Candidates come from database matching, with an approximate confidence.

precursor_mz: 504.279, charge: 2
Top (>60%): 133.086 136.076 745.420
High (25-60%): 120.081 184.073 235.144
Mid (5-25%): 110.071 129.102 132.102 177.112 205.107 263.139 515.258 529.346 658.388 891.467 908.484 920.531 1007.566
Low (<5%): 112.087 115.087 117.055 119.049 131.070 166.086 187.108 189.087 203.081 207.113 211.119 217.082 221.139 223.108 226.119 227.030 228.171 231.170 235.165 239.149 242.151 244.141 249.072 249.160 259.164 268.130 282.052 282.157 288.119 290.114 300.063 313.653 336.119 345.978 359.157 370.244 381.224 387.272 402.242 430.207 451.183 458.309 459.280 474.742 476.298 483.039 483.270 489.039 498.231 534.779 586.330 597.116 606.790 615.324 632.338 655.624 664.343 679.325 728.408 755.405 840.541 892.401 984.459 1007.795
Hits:
1. VYSEAARVL (99%)
PTMs: none | Molecular formula: C45H74N12O14 | Calculated monoisotopic mass: 1006.5447 Da | Share of listed intensity explained: 45% | Protein: N-acetylgalactosamine kinase (GALK2, Q01415) | Neutral mass: 1006.543 Da
Assigned peaks: y1 at 132.102, y2 at 231.170, y3 at 387.272, y4 at 458.309, y5 at 529.346, y6 at 658.388, y7 at 745.420, y8 at 908.484, b2 at 263.139, y3-NH3 at 370.244, a2 at 235.144, internal-SE-CO at 189.087, internal-SE at 217.082, internal-SEA at 288.119, internal-SEAA at 359.157, internal-YSEA at 451.183, imm R-NH3 at 112.087, imm Y at 136.076

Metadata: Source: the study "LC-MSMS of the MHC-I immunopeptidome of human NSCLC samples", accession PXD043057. The sample material stems from Homo sapiens. Conditions of this sample: material: lung tumor tissue; clinical group: non-small cell lung carcinoma; extract: MHC class I immunoprecipitation (W6/32), eluted peptides. Enzyme: none (no digestion step). The instrument was orbitrap.